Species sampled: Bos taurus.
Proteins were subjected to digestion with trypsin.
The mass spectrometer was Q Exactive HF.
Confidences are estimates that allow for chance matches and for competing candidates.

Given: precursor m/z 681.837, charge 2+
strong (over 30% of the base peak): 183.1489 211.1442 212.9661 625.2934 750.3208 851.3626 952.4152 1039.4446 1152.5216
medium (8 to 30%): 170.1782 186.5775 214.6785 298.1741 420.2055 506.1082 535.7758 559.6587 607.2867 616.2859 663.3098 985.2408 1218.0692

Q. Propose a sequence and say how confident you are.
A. LPLSTTSNEAC(+71.04)R (confidence 99%)

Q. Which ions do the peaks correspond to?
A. {"183.1489": "a2+", "211.1442": "b2+", "298.1741": "internal PLS", "420.2055": "y3+", "616.2859": "y11-H2O++", "625.2934": "y11++", "750.3208": "y6+", "851.3626": "y7+", "952.4152": "y8+", "1039.4446": "y9+", "1152.5216": "y10+"}

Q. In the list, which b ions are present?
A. b2.

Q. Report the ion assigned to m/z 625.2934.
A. m/z 625.2934 is assigned as y11++, that is, the last 11 residues (PLSTTSNEACR), charge 2+.

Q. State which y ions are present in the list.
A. y3, y6, y7, y8, y9, y10 and y11.

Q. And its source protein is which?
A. Tetratricopeptide repeat protein 38 (TTC38, A0A3Q1MH81), residues 18 to 29; number of other genes with the same peptide: 1.